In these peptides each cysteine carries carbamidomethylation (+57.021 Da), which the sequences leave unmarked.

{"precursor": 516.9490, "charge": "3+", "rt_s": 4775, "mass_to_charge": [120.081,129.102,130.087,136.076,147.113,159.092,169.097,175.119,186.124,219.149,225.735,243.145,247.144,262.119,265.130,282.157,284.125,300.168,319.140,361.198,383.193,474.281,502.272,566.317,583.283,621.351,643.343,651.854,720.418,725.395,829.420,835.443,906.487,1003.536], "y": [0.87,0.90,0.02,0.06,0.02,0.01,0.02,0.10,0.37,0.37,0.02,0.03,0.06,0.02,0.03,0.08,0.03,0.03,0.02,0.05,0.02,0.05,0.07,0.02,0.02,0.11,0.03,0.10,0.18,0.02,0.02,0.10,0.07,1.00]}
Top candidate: VFGGGKPADVFLWR 99%
Modifications: none
Formula: C75H109N19O17
Calculated monoisotopic mass: 1547.8249 Da
Error: +0.2 ppm
Matched intensity: 77%
Bonds covered: 11 of 13
Neutral mass: 1547.825 Da
Fragment assignments:
175.119	y(1)
361.198	y(2)
474.281	y(3)
621.351	y(4)
720.418	y(5)
835.443	y(6)
906.487	y(7)
1003.536	y(8)
502.272	y(8) 2+
566.317	y(9) 2+
651.854	y(12) 2+
725.395	y(13) 2+
247.144	b(2)
829.420	b(9)
219.149	a(2)
169.097	internal PA
186.124	internal GK
243.145	internal GGK
262.119	internal FGG
284.125	internal PAD
300.168	internal LW
319.140	internal FGGG
383.193	internal PADV
643.343	internal PADVFL
120.081	imm(F)
159.092	imm(W)

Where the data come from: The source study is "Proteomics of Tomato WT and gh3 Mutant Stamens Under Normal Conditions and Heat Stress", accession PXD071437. This sample is of Solanum lycopersicum origin. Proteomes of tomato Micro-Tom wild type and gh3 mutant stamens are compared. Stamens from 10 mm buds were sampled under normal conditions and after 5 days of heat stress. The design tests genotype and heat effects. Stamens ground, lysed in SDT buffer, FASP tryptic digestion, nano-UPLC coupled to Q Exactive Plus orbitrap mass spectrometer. Experimental condition: strain: Micro-Tom; material: stamens from 10 mm floral buds. Digestion of the proteins employed trypsin.